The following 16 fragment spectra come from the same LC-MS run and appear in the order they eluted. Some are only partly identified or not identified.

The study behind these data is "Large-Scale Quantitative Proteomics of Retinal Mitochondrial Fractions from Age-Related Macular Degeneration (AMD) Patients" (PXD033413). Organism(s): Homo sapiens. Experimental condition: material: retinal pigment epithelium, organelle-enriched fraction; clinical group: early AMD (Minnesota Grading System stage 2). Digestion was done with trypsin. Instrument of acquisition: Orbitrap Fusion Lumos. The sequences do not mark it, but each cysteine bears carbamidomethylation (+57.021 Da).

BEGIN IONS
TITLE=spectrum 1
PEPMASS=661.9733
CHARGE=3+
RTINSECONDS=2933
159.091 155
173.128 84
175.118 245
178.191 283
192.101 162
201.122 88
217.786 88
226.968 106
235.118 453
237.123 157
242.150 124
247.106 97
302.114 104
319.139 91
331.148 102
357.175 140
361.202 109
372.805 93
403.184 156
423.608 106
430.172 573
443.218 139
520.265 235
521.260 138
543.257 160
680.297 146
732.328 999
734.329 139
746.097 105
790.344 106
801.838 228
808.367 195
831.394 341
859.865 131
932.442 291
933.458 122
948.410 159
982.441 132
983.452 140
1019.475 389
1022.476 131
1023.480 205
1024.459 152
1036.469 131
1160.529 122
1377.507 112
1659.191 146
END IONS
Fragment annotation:
175.12: y1+ +R
443.22: y3+ +MH
331.15: y5++ +SM
732.33: y6+ +A
831.39: y7+ +V
932.44: y8+ +T
1019.48: y9+ +S
235.12: b2+ +HP
520.27: b4+ +WV
680.30: b5+ +C
403.18: b3-H2O+
948.41: b7-NH3+
173.13: TV-CO internal
201.12: TV internal
159.09: imm W
Best candidate: HPWVCQ(deam)RSTVASMMHR, 85%; or something else, 15%
Precursor mass error: -2.3 ppm
Order not shown by the fragments: H1-P2, W3-V4, Q6-R7, S12-M13, M14-H15

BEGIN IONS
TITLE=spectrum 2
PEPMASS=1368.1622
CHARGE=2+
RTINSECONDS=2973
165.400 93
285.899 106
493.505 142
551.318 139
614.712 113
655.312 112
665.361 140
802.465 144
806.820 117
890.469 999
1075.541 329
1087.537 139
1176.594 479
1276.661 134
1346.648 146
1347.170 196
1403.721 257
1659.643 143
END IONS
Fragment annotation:
551.32: y5+
665.36: y6+ +N
890.47: y8+ +PQ
1075.54: y10+ +GQ
1176.59: y11+ +T
1403.72: y13+ +QV
Best candidate: SELGN(deam)QSPSTSSRQVTGQPQNASFVK, 40%; or SELGNQ(deam)SPSTSSRQVTGQPQNASFVK, 10%; or SELGNQSPSTSSRQ(deam)VTGQPQNASFVK, 5%; or something else, 45%

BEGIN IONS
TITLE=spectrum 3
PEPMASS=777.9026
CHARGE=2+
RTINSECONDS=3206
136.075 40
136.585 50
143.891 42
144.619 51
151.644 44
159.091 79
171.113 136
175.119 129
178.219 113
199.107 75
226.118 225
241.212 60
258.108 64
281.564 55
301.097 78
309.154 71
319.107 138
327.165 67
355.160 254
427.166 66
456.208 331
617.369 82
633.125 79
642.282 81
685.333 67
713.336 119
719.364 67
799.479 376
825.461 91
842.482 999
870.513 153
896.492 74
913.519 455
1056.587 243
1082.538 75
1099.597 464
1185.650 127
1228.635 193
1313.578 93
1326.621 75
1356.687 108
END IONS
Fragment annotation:
175.12: y1+ +R
617.37: y5+
842.48: y7+ +PQ
913.52: y8+ +A
1099.60: y9+ +W
1228.64: y10+ +E
1356.69: y11+ +Q
199.11: b2+ +TP
327.17: b3+ +Q
456.21: b4+ +E
642.28: b5+ +W
825.46: y7-NH3+
896.49: y8-NH3+
309.15: b3-H2O+
171.11: a2+
226.12: PQ internal
258.11: QE internal
355.16: PQE internal
159.09: imm W
Best candidate: TPQEWAPQTAR(cit)IR, 90%
Precursor mass error: -2.8 ppm
Order not shown by the fragments: T1-P2, P7-Q8, T9-I12

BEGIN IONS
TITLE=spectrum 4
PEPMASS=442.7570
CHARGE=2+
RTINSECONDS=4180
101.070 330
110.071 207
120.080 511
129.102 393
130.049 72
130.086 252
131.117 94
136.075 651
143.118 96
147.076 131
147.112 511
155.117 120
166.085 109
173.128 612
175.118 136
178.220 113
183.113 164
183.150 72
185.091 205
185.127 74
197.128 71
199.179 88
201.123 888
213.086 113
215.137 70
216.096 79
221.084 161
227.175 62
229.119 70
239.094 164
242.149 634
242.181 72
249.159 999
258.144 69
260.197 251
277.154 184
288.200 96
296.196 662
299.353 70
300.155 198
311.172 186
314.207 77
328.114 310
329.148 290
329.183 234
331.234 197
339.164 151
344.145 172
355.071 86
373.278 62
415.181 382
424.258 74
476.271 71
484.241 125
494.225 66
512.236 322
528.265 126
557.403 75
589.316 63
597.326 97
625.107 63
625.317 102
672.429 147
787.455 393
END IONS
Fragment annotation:
147.11: y1+ +K
260.20: y2+ +L
373.28: y3+ +L
557.40: y5+ +LA
672.43: y6+ +D
787.46: y7+ +D
213.09: b2+ +PD
328.11: b3+ +D
512.24: b5+ +LA
625.32: b6+ +L
129.10: y1-H2O+
130.09: y1-NH3+
494.23: b5-H2O+
185.09: a2+
484.24: a5+
597.33: a6+
300.16: DLA internal
344.15: DDL internal
415.18: DDLA internal
Best candidate: PDDLALLK, 99%
Precursor mass error: -2.3 ppm
Order not shown by the fragments: L4-A5

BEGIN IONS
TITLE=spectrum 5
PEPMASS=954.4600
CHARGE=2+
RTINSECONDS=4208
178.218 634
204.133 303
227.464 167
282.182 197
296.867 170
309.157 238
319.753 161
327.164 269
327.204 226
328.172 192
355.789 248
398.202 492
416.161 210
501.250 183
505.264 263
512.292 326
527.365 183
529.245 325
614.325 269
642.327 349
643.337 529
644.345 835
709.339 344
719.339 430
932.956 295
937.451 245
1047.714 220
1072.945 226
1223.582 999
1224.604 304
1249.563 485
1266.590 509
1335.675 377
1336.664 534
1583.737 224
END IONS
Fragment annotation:
204.13: y2+ +GK
505.26: y5+ +SDV
282.18: b3+ +LPA
529.25: b5+ +SC
642.33: b6+ +L
644.35: y6-NH3+
501.25: a5+
Best candidate: LPASCLPASDSFRSDVGK with an M+1 precursor, 35%; or DGENKGRQFYACPLPR, 20%; or something else, 45%
Another sequence also explains some of the peaks.

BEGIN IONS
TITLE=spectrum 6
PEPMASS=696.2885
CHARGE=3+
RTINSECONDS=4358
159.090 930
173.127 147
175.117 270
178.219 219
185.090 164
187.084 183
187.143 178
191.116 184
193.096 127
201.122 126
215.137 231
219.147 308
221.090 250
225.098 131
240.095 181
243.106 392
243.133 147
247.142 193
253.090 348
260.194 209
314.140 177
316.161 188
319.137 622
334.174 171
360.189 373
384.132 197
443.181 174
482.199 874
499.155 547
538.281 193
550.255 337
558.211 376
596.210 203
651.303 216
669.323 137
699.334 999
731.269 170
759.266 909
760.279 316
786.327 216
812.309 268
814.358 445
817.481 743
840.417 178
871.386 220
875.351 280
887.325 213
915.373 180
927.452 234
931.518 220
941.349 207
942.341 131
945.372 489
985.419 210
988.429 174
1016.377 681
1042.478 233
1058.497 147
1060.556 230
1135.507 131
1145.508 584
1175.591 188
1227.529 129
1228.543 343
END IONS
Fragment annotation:
243.11: y2+ +HS
314.14: y3+ +A
443.18: y4+ +E
558.21: y5+ +D
253.09: b2+ +DH
384.13: b3+ +M
499.16: b4+ +D
596.21: b5+ +P
759.27: b6+ +Y
945.37: b7+ +W
1016.38: b8+ +A
812.31: y7-NH3+
941.35: y8-NH3+
786.33: y13-NH3++
225.10: a2+
731.27: a6+
159.09: imm W
Best candidate: DHMDPYWALENR(cit)DEAHS, 99%
Precursor mass error: -2.4 ppm
Order not shown by the fragments: D1-H2, L9-R12, H16-S17

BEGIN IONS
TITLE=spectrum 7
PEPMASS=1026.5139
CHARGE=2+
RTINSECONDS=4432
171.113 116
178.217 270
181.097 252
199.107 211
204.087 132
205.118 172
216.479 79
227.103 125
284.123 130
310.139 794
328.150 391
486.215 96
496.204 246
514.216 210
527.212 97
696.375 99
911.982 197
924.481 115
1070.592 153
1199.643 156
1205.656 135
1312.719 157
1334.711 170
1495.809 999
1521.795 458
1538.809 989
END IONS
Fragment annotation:
205.12: y2+ +SV
1070.59: y10+
1199.64: y11+ +E
1312.72: y12+ +I
1538.81: y14+ +PE
284.12: b3+ +GEP
514.22: b5+ +TE
1521.80: y14-NH3+
924.48: y17-H2O++
496.20: b5-H2O+
486.22: a5+
171.11: PT-CO internal
181.10: PT-H2O internal
199.11: PT internal
227.10: EP internal
310.14: EPT-H2O internal
328.15: EPT internal
Best candidate: GEPTEPEIEARPR(cit)LAAESV, 30%; or GEPTEPEIEAR(cit)PRLAAESV, 10%; or something else, 60%
Localization is not certain.

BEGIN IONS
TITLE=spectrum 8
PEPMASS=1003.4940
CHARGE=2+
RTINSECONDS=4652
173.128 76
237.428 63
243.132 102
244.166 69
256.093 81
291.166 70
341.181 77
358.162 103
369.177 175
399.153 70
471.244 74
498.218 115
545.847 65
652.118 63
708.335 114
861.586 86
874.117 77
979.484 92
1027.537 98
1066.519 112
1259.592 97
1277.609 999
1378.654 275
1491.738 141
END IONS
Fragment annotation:
291.17: y3+ +SGK
708.34: y7+
979.48: y10+ +GTL
1066.52: y11+ +S
1277.61: y13+ +PN
1378.65: y14+ +T
1491.74: y15+ +L
1259.59: y13-H2O+
243.13: LE internal
358.16: DLE internal
471.24: DLEL internal
Best candidate: RDLELTPNSGTLCGSLSGK with an M+1 precursor, 65%; or RDLELTPN(deam)SGTLCGSLSGK, 25%
The 1 Da shift has two readings: isotope or deamidation.

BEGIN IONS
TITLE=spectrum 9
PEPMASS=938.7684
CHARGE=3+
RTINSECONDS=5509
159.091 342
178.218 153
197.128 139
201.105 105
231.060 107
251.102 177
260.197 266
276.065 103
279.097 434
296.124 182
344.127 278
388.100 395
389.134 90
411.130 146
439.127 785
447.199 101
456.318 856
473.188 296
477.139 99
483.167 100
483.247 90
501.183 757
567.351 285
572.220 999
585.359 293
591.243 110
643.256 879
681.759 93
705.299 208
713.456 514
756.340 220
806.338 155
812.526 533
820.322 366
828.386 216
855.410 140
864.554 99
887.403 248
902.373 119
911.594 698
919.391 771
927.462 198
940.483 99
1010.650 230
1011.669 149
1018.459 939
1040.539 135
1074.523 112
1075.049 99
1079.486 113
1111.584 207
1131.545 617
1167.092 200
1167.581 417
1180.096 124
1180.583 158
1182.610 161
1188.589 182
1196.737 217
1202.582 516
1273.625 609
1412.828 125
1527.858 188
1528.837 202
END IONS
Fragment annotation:
260.20: y2+ +IK
456.32: y4+ +PV
585.36: y5+ +E
713.46: y6+ +K
812.53: y7+ +V
911.59: y8+ +V
1010.65: y9+ +V
1196.74: y10+ +W
1412.83: y12+ +TD
1527.86: y13+ +D
279.10: b2+ +YD
439.13: b3+ +C
567.35: y5-H2O+
251.10: a2+
411.13: a3+
344.13: PMD internal
389.13: CPM internal
159.09: imm W
Best candidate: YDCPMDSSSSRDTDWVVVKEPVIK with an M+1 precursor, 90%
Order not shown by the fragments: Y1-D2, P4-R11, T13-D14, P21-V22, I23-K24

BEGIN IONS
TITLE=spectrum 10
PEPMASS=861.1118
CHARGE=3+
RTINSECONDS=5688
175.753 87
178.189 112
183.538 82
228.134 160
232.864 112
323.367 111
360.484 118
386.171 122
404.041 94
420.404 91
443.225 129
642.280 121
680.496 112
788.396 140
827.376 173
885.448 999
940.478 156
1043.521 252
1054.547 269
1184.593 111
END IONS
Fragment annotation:
788.40: y8+
885.45: y9+ +P
443.23: y9++
1043.52: y11+ +SA
228.13: b2+ +VQ
1054.55: y20-H2O++
Best candidate: VQDLEN(deam)QLRITQVSAPPAGSMTPK, 40%; or VQDLENQLRITQ(deam)VSAPPAGSMTPK, 10%; or VQDLENQ(deam)LRITQVSAPPAGSMTPK, 10%; or something else, 40%

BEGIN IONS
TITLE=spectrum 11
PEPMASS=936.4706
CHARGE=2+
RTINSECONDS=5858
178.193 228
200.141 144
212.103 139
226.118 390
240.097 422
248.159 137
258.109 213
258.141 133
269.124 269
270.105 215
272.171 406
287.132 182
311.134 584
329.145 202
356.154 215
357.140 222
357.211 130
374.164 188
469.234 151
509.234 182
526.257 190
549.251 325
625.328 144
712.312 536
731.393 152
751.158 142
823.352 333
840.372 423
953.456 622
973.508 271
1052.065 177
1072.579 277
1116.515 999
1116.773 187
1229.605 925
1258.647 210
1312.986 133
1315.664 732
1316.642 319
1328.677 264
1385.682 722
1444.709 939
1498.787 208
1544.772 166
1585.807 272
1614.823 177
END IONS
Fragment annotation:
248.16: y2+ +TK
549.25: y5+ +GDE
712.31: y6+ +Y
840.37: y7+ +Q
953.46: y8+ +L
1116.52: y9+ +Y
1229.61: y10+ +L
1328.68: y11+ +V
1385.68: y12+ +G
1498.79: y13+ +L
1585.81: y14+ +S
823.35: y7-NH3+
269.12: b2-NH3+
356.15: b3-NH3+
469.23: b4-NH3+
526.26: b5-NH3+
625.33: b6-NH3+
357.21: SLGV internal
Best candidate: ERSLGVLYLQYGDETK with an M+1 precursor, 90%
Order not shown by the fragments: E1-R2, G12-E14, T15-K16

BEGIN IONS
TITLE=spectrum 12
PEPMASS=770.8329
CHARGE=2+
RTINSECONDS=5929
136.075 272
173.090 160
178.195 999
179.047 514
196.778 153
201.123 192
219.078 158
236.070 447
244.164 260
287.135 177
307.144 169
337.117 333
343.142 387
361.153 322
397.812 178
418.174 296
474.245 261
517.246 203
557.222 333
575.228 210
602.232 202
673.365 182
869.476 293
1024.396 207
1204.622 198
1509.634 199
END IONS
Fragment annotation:
179.05: y1+ +C
236.07: y2+ +G
337.12: y3+ +T
219.08: b2+ +MS
418.17: b4+ +AQ
517.25: b5+ +V
287.14: SAQ internal
343.14: PMN internal
575.23: PMNMT internal
Best candidate: MSAQVPMNMTITGC, 90%
Precursor mass error: -2.7 ppm
Order not shown by the fragments: M1-S2, A3-Q4, P6-I11

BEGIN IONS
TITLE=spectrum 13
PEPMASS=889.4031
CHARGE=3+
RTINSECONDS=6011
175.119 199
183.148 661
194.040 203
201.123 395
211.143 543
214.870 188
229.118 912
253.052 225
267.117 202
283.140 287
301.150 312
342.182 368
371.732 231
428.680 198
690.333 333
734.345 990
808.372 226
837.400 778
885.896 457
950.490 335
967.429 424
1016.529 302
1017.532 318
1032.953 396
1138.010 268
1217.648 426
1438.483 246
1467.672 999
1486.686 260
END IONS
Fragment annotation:
175.12: y1+ +R
690.33: y5+
837.40: y6+ +F
950.49: y7+ +I
1467.67: y12+
734.35: y12++
885.90: y15++ +STD
967.43: y16++ +Y
1032.95: y17++ +M
1138.01: y19++ +PI
229.12: b2+ +VE
201.12: a2+
183.15: PI-CO internal
211.14: PI internal
342.18: PIM internal
Best candidate: VEYPIMYSTDPEN(-nh3)GHIFNCIQR, 35%; or something else, 65%

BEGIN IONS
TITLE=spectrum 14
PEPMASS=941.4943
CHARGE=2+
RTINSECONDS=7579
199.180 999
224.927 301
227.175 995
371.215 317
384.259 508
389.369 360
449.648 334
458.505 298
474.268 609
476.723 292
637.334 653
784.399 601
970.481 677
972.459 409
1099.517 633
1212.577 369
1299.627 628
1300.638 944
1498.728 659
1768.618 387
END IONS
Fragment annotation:
474.27: y4+
637.33: y5+ +Y
784.40: y6+ +F
970.48: y7+ +W
1099.52: y8+ +E
1299.63: y10+ +SL
227.18: b2+ +LL
199.18: a2+
1300.64: y10+ isotope
Best candidate: LLRAQ(deam)SLEWFYNNVK, 90%
Precursor mass error: -2.4 ppm
Order not shown by the fragments: R3-Q5, S6-L7, N12-K15

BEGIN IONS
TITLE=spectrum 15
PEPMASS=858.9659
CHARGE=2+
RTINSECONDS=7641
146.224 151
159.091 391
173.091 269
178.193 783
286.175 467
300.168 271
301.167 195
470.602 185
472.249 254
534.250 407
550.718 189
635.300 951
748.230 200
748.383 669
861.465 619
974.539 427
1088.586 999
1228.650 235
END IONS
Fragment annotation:
534.25: y5+
635.30: y6+ +T
748.38: y7+ +I
861.47: y8+ +L
974.54: y9+ +L
173.09: b2+ +TA
286.18: b3+ +L
472.25: b4+ +W
1228.65: y11-NH3+
300.17: LW internal
159.09: imm W
Best candidate: TALWRN(deam)LLITADNSK, 90%
Precursor mass error: -2.0 ppm
Order not shown by the fragments: T1-A2, R5-N6, A11-K15

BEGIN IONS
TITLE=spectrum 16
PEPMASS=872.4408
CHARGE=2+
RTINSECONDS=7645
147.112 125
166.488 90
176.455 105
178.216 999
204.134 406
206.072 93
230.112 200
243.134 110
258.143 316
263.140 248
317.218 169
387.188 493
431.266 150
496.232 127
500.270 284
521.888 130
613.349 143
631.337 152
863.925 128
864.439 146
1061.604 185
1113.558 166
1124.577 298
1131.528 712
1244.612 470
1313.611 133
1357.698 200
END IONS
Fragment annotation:
147.11: y1+ +K
204.13: y2+ +G
317.22: y3+ +L
431.27: y4+ +N
631.34: y6+ +AE
1131.53: y10+
1244.61: y11+ +L
1357.70: y12+ +I
258.14: b3+ +SGI
387.19: b4+ +E
500.27: b5+ +I
613.35: b6+ +L
1113.56: b10+
1313.61: b12+ +AE
863.93: p-NH3++
243.13: IE internal
Best candidate: SGIEILSLYDAENLGK + a sodium ion in place of a proton (+21.982 Da) (site open), 90%